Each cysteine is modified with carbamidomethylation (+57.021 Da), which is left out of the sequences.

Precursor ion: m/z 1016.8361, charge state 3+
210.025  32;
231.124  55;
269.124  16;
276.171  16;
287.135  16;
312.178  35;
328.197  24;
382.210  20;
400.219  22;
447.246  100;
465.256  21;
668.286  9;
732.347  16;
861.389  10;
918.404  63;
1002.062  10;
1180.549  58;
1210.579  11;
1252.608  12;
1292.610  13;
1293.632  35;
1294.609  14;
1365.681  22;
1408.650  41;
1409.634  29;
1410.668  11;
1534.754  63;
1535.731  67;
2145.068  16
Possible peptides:
* AQKHPMTTLDELFKDIYVGEQYEHR (confidence 90%)
Modifications: none; Calculated mass: 3047.4811 Da; Share of listed intensity explained: 54%; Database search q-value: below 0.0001; From protein: pyruvate dehydrogenase (acetyl-transferring) (LtaPh_1813400, A0A640KF87); Precursor neutral mass: 3047.486 Da; Order not fixed by the main ion series: A1-K3, P5-E11, F13-K14, Y17-V18, Q21-E23, H24-R25
Peak assignments: {"int(FK)": 276.17, "y2": 312.18, "b3": 328.20, "b4-H2O": 447.25, "b4": 465.26, "y5": 732.35, "y6": 861.39, "y7": 918.40, "y9": 1180.55, "b11": 1252.61, "y21 2+": 1292.61, "y10": 1293.63, "b12": 1365.68, "y11": 1408.65}

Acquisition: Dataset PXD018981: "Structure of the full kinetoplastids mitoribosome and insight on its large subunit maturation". The study covers Leishmania tarentolae and Trypanosoma cruzi cruzi. Digestion was done with trypsin. Acquisition was done on Q Exactive.